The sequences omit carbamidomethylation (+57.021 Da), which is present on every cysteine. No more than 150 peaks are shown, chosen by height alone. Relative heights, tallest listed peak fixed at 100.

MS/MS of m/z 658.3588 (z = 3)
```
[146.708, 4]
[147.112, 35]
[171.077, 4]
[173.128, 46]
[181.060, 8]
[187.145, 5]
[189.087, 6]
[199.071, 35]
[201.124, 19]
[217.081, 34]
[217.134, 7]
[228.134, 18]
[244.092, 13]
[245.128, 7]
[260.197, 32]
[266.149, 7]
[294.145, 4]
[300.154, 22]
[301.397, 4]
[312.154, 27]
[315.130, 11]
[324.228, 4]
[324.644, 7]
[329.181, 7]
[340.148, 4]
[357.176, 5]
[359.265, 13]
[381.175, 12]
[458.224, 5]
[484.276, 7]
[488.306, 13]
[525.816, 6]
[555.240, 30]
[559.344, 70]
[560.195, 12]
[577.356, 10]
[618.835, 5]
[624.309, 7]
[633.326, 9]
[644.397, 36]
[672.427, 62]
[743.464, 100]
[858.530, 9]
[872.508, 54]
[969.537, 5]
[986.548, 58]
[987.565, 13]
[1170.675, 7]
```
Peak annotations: 147.112 y1, 260.197 y2, 187.145 y3++, 644.397 y6, 858.530 y8, 1170.675 y11, 201.124 b2, 329.181 b3, 458.224 b4, 312.154 b3-NH3, 173.128 a2
Candidate: SIQETPFPSQTIAEALIK
Estimated confidence: 0.99
Competing matches: -
Mods: none
Chemical formula: C89H145N21O29
Theoretical neutral mass: 1972.0517 Da
Precursor mass error: +1.4 ppm
Backbone bonds with an ion: 9 of 17
Protein's organism: Caenorhabditis elegans

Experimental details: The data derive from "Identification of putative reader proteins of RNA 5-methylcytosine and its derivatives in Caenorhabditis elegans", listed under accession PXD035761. Derived from Caenorhabditis elegans. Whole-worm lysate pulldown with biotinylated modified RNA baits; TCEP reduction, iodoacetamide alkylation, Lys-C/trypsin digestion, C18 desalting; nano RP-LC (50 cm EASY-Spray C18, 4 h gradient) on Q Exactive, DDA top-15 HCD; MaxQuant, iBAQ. Recorded for this sample: material: whole worm lysate, RNA bait pulldown; time: gravid adult; medium: NGM plates with E. coli HB101. The proteins had been digested by trypsin. Source instrument: Q Exactive. Fragment peaks have been charge-reduced to 1+ wherever their charge could be determined.